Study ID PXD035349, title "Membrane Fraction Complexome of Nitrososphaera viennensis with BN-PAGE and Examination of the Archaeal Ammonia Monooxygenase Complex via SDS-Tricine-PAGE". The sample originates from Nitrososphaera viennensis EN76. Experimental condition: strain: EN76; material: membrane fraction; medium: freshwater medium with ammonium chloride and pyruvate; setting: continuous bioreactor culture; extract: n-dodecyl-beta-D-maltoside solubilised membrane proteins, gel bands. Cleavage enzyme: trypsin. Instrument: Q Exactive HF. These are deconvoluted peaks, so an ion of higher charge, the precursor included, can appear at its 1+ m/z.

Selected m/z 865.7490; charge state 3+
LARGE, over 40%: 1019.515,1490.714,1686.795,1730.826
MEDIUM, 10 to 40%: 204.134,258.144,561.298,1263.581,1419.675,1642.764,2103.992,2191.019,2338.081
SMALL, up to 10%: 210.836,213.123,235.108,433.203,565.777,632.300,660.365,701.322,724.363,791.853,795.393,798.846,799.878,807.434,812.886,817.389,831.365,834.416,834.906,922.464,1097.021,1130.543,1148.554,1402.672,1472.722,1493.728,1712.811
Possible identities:
#1 TGVFSGTNNQVAGVDEPDFVKNDGK [99%]
PTMs: none
Molecular formula: C111H171N31O41
Monoisotopic mass: 2594.2249 Da
Precursor mass error: +0.1 ppm
Matched intensity: 48%
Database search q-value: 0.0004
Protein match: Beta propeller domain containing protein (NVIE_002220, A0A060HML7)
Location: 139-163
Residues whose order the peaks leave open: T1-V3, G6-Q10, G13-V14, N22-D23, G24-K25
Explained peaks: 1019.515 = y9+ | 1490.714 = y14+ | 258.144 = b3+ | 1263.581 = y11+ | 1419.675 = y13+ | 2338.081 = y22+ | 561.298 = y5+ | 2191.019 = y21+ | 2103.992 = y20+ | 204.134 = y2+ | 807.434 = y7+ | 433.203 = y4+ | 1148.554 = y10+ | 565.777 = y10-H2O++ | 660.365 = y6+ | 795.393 = y15++ | 922.464 = y8+ | 1130.543 = y10-H2O+ | 632.300 = y11++ | 235.108 = int. FS